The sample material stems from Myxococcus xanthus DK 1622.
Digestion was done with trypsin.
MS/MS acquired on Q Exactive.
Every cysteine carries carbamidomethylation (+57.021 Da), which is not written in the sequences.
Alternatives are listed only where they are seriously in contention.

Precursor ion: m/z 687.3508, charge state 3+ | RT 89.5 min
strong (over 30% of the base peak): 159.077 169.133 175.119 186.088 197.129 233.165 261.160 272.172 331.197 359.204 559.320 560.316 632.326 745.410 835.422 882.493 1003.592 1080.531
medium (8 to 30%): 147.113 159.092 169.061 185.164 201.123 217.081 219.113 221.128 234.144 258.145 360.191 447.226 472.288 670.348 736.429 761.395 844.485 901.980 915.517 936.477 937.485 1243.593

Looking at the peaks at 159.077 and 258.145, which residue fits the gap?
The observed gap, 99.068, agrees with the residue mass of valine (V), 99.068.

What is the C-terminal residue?
Arginine, i.e. R.

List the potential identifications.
{"TGVPVYSLYGSTFESLSPR": "firm"}

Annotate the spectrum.
159.077 [b2] | 175.119 [y1] | 258.145 [b3] | 272.172 [y2] | 359.204 [y3] | 360.191 [internal-PVY] | 447.226 [internal-PVYS] | 472.288 [y4] | 559.320 [y5] | 670.348 [y6-H2O] | 936.477 [y8] | 937.485 [y8 iso1] | 1080.531 [y10] | 1243.593 [y11]

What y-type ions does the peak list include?
y1, y2, y3, y4, y5, y8, y10 and y11.